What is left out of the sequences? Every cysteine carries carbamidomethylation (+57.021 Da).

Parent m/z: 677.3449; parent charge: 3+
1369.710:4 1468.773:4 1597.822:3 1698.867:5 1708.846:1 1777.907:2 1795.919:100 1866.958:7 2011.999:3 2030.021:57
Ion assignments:
1369.710,y10
1468.773,y11
1597.822,y12
1698.867,y13
1777.907,y14-H2O
1795.919,y14
1866.958,y15
2030.021,parent
Matches:
#1 YAPTEVGLHEMHIK[hydroxyisobutyryl]YR	30%
Observed mass: 2029.013 Da

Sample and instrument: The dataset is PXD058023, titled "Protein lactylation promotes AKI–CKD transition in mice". Species of origin: Mus musculus. The sample: material: kidney. Proteins were digested with trypsin. Mass spectrometer used: timsTOF Pro. Peaks come from MaxQuant's processed lists, in which most multiply charged fragments are given as 1+.